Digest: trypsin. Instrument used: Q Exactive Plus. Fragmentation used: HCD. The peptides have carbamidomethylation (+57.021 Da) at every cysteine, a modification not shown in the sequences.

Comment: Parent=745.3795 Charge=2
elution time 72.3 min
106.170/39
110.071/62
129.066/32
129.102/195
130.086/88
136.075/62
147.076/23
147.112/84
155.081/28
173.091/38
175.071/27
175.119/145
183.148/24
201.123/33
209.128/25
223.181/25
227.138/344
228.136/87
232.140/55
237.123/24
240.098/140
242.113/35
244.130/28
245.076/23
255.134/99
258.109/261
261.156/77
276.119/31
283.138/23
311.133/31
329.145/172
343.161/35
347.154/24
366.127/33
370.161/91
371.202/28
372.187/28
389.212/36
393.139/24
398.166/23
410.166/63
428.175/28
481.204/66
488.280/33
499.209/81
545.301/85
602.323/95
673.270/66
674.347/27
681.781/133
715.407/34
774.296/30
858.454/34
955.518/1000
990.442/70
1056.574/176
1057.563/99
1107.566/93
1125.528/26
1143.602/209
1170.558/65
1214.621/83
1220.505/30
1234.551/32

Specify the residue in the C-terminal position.
Arginine, written R.

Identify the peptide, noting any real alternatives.
* SSTASTPIAEQIER - 0.99

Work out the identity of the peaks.
- y8+, 955.518
- b3-H2O+, 258.109
- y10+, 1143.602
- y9+, 1056.574
- b4-H2O+, 329.145
- y1+, 175.119
- y4+, 545.301
- y11+, 1214.621
- internal-TA, 173.091
- y7+, 858.454
- b3+, 276.119
- internal-TA-H2O, 155.081
- b2+, 175.071
- y5+, 674.347
- b4+, 347.154
- a2+, 147.076

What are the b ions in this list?
b2, b3 and b4.

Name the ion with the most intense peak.
That peak, m/z 955.518, is y8+: the last 8 residues (PIAEQIER), charge 1+.

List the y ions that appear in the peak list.
y1, y4, y5, y7, y8, y9, y10 and y11.